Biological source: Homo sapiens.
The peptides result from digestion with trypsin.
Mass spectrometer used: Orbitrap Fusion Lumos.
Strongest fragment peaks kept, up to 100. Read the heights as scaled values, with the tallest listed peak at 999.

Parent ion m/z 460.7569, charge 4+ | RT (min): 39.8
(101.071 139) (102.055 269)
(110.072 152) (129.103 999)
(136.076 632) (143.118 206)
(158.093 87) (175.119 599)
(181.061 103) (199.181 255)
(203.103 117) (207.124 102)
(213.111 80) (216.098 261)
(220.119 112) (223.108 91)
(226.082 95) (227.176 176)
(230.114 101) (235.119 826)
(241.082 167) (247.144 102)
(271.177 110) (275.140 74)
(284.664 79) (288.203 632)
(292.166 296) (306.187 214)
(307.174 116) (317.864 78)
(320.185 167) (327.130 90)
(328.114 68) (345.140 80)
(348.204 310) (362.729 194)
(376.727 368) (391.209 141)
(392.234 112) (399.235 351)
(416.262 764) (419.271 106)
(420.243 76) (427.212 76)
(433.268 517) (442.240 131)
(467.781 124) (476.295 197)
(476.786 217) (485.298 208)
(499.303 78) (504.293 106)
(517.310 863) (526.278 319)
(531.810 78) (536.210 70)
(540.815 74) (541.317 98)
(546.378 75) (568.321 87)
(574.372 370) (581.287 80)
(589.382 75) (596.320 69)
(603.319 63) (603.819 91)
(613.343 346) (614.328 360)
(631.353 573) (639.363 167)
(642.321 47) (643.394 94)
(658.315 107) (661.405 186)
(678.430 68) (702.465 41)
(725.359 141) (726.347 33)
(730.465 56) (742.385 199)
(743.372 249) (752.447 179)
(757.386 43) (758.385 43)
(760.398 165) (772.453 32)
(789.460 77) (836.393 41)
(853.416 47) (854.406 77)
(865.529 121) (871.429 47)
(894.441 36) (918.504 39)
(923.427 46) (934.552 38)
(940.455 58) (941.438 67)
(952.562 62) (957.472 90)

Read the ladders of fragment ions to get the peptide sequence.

With m/z 460.7569 and charge 4+, the precursor has a neutral mass of 1838.998 Da.

Start at 19.018 (water plus a proton) and follow the y series from the C-terminus:
y1 175.119: +156.101 = R
y2 288.203: +113.084 = L/I
y3 416.262: +128.059 = Q
y4 517.310: +101.048 = T
y5 631.353: +114.043 = N
y6 760.398: +129.045 = E
What is left from the last y ion to MH+: 1079.61 = unidentified residues

Start at 1.007 (a proton) and follow the b series from the N-terminus:
b2 292.166: +291.159 = a gap that fits K + Y (order open)
b4 526.278: +234.112 = a gap that fits A + Y, or F + S, or H + P (order open)
b5 639.363: +113.085 = L/I
b6 752.447: +113.084 = L/I
b7 865.529: +113.082 = L/I
b8 952.562: +87.033 = S

Given the precursor mass, the b ion at 952.562 and the y ion at 760.398 break bonds that are 128.05 apart: Q

These singly charged ions give only part of the sequence: (291.159 Da)(234.112 Da)LLLSQENTQLR. Any L could be I.

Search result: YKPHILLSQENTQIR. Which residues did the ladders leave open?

291.159 Da is YK, whose residues add up to 291.158.
234.112 Da is PH, whose residues add up to 234.112.
Whole peptide: calculated 1839.000 Da, measured 1838.998.

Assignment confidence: 98%
Fragment ions: 101.071 [imm. Q], 102.055 [imm. E], 110.072 [imm. H], 136.076 [imm. Y], 158.093 [y1-17], 175.119 [y1], 199.181 [int(IL-28)], 207.124 [int(PH-28)], 216.098 [int(SQ)], 227.176 [int(IL)], 230.114 [int(TQ)], 235.119 [int(PH)], 271.177 [y2-17], 275.140 [b2-17], 288.203 [y2], 292.166 [b2], 307.174 [y5-18^2+], 320.185 [b5^2+], 327.130 [int(SQE-18)], 345.140 [int(SQE)], 348.204 [int(PHI)], 376.727 [b6^2+], 399.235 [y3-17], 416.262 [y3], 433.268 [b7^2+], 467.781 [b8-18^2+], 476.786 [b8^2+], 499.303 [y4-18], 517.310 [y4], 526.278 [b4], 531.810 [b9-18^2+], 540.815 [b9^2+], 541.317 [b9^2+ 13C], 574.372 [int(PHILL)], 613.343 [y5-18], 614.328 [y5-17], 631.353 [y5], 639.363 [b5], 661.405 [int(PHILLS)], 742.385 [y6-18], 743.372 [y6-17], 752.447 [b6], 760.398 [y6], 865.529 [b7], 871.429 [y7-17], 934.552 [b8-18], 952.562 [b8], 957.472 [y8-18]